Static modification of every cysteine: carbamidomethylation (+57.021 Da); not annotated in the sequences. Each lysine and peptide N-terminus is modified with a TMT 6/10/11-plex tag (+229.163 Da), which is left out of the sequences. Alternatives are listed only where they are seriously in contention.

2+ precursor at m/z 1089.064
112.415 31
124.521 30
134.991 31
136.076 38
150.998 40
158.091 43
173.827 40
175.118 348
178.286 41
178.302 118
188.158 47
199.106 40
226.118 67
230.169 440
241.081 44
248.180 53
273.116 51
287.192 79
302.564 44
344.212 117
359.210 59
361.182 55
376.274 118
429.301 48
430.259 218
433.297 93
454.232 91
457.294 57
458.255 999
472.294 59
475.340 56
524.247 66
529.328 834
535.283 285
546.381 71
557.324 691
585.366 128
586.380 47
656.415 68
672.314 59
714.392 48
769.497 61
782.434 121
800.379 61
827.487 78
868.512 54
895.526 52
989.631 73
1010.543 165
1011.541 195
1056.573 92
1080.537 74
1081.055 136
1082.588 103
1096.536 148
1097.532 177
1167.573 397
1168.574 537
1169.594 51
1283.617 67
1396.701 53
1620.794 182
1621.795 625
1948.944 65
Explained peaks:
175.118: y1
361.182: y3
524.247: y4
1096.536: y9
1167.573: y10
1620.794: y14
287.192: b1
344.212: b2
458.255: b3
557.324: b4
782.434: b6
895.526: b7
1010.543: b8
158.091: y1-NH3
273.116: y2-NH3
430.259: a3
529.328: a4
1080.537: prec-NH3++
226.118: internal PQ
454.232: internal PQLD
136.076: immonium Y
230.169: cleaved tag
1011.541: b8 isotope
1097.532: y9 isotope
1168.574: y10 isotope
Sequences that fit:
#1 GGNVPQLDAPISQFYADR - very high, 99%
Modified residues: only the fixed ones; Molecular formula: C94[13C]4H150N25[15N]O30; Matched intensity: 65%; Bonds covered: 11 of 17; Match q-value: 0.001; Order not fixed by the main ion series: P5-Q6, P10-F14, A16-D17

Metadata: Species listed for the study: Homo sapiens and Mus musculus. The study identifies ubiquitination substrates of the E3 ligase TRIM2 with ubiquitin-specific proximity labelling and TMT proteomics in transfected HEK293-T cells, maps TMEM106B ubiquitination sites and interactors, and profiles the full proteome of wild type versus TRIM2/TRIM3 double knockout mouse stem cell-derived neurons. Recorded for this sample: method: TMT isobaric labelling, high pH reversed-phase fractionation, nanoLC-MS/MS DDA; fraction: fraction 11. enzyme=trypsin. Fragment ions were generated by HCD.